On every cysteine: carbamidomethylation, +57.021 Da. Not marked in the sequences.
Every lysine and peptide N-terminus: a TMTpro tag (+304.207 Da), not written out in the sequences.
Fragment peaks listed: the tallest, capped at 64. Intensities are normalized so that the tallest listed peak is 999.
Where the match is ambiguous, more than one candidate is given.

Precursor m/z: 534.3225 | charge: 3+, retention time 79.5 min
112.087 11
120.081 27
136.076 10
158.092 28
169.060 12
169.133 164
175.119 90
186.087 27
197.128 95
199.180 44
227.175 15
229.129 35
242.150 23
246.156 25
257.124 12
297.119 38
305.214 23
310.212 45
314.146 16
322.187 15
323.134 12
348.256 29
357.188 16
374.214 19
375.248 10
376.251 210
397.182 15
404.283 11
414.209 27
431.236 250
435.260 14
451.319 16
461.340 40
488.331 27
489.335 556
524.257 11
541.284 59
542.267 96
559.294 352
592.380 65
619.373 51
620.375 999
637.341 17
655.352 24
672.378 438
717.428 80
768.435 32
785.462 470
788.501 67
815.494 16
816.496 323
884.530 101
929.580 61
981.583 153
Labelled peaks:
175.119 y1 +R
246.156 y2 +A
374.214 y3 +Q
431.236 y4 +G
559.294 y5 +Q
672.378 y6 +L
785.462 y7 +L
884.530 y8 +V
981.583 y9 +P
376.251 b1 +A
489.335 b2 +L
620.375 b3 +M
717.428 b4 +P
816.496 b5 +V
929.580 b6 +L
158.092 y1-NH3
229.129 y2-NH3
357.188 y3-NH3
414.209 y4-NH3
542.267 y5-NH3
655.352 y6-NH3
768.435 y7-NH3
348.256 a1
461.340 a2
592.380 a3
788.501 a5
169.133 int PV-CO
186.087 int QG
197.128 int PV
199.180 int LL-CO
227.175 int LL
242.150 int LQ
257.124 int GQA
310.212 int PVL
314.146 int QGQ
112.087 R-NH3 immonium
305.214 intact tag
Match: ALMPVLLQGQAR
Conf.: high
PTMs: only the fixed ones | Monoisotopic mass: 1599.9455 Da | Precursor error: +0.1 ppm | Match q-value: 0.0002 | Observed mass: 1599.946 Da

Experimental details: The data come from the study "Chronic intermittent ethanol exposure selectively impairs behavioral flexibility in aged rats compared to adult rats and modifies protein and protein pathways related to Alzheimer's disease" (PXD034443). organism=Rattus norvegicus. Conditions of this sample: material: hippocampus; time: aged (70 weeks old at start); tmt mix: ethanol gavage and water gavage rats; fraction: 22. Protein digestion was performed with trypsin. Acquisition instrument: Q Exactive HF.